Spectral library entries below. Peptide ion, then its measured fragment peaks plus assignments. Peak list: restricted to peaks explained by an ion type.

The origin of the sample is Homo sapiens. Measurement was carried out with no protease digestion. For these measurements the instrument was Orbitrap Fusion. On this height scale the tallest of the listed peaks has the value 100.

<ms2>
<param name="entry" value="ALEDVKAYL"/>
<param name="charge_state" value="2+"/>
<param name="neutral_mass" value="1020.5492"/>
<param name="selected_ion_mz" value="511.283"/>
<mz>84.044 84.080 86.096 132.101 136.075 157.133 185.128 245.077 295.165 414.235 494.297 593.368 708.392 727.396 819.427 837.436 890.461 1021.557</mz>
<i>3.1 9.2 58.1 10.3 6.0 34.2 21.0 4.5 2.9 4.3 5.1 4.6 14.3 3.7 3.7 51.3 13.7 100.0</i>
<annotation>"E-H2O immonium" "K-NH3 immonium" "L/I immonium" "y1" "Y immonium" "a2" "b2" "ED internal" "y2" "DVKA internal" "y4" "y5" "y6" "b7" "y7-H2O" "y7" "b8" "prec"</annotation>
</ms2>
Confidence: 99%

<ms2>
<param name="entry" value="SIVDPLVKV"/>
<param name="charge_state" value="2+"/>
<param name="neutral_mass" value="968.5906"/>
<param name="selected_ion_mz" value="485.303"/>
<mz>84.081 86.096 173.129 183.149 201.124 211.144 246.182 300.193 310.213 312.156 326.171 345.250 385.245 415.220 425.240 555.387 670.415 724.424 769.482 852.518 969.598</mz>
<i>5.8 28.2 78.5 6.1 33.1 10.3 14.2 5.3 2.8 2.8 5.5 2.8 3.7 2.3 5.2 31.8 22.7 8.9 100.0 1.8 60.1</i>
<annotation>"K-NH3 immonium" "L/I immonium" "a2" "PL-CO internal" "b2" "PL internal" "y2" "b3" "PLV internal" "VDP internal" "DPL internal" "y3" "y7++" "b4" "IVDP internal" "y5" "y6" "b7" "y7" "b8" "prec"</annotation>
</ms2>
Confidence: 99%

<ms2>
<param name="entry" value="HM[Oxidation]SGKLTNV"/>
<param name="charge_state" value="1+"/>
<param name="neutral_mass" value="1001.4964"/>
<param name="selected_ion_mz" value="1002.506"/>
<mz>221.103 285.101 386.240 493.252 557.250 606.336 631.378 652.323 670.334 707.385 718.411 771.379 801.452 821.425 865.447 885.423 938.505 984.496 985.474</mz>
<i>21.5 7.5 5.5 10.7 10.2 10.1 4.7 6.9 4.5 8.1 13.0 5.6 5.3 8.4 6.9 5.7 100.0 10.0 4.7</i>
<annotation>"b2-CH4SO" "b2" "SGKL internal" "b5-CH4SO" "b5" "b6-CH4SO" "y6" "b6-H2O" "b6" "b7-CH4SO" "y7" "b7" "y8-CH4SO" "b8-CH4SO" "y8" "b8" "prec-CH4SO" "prec-H2O" "prec-NH3"</annotation>
</ms2>
Confidence: 99%

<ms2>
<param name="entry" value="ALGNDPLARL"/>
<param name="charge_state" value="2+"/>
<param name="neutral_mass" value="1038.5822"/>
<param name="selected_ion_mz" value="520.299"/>
<mz>86.097 157.134 185.129 287.099 288.204 359.241 471.221 472.326 552.352 569.378 684.405 798.449 855.469 908.495 968.550 1039.591</mz>
<i>20.6 18.7 8.6 1.9 2.3 2.8 4.0 1.8 2.5 44.3 6.6 4.8 47.5 3.0 3.2 100.0</i>
<annotation>"L/I immonium" "a2" "b2" "GND internal" "y2" "y3" "b5" "y4" "y5-NH3" "y5" "y6" "y7" "y8" "b9" "y9" "prec"</annotation>
</ms2>
Confidence: 99%

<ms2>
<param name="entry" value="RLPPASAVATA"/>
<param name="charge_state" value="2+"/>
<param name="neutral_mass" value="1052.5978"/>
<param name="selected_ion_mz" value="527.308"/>
<mz>173.092 191.103 242.198 244.129 253.166 262.140 270.193 343.197 507.341 523.290 535.335 594.372 604.357 622.367 665.410 675.391 693.404 764.477 766.402 784.420 792.472 835.515 863.509 936.559 946.546 964.559 1053.604</mz>
<i>10.1 24.4 1.4 7.9 1.6 5.4 5.8 1.7 1.4 1.4 4.7 2.2 26.8 13.6 27.6 14.9 78.4 28.4 1.7 2.8 70.0 17.7 100.0 3.7 8.3 84.3 54.8</i>
<annotation>"y2-H2O" "y2" "a2" "y3-H2O" "b2-NH3" "y3" "b2" "y4-H2O" "a5" "PPASAV internal" "b5" "a6" "b6-H2O" "b6" "a7" "b7-H2O" "b7" "a8" "y9-H2O" "y9" "b8" "a9" "b9" "a10" "b10-H2O" "b10" "prec"</annotation>
</ms2>
Confidence: 99%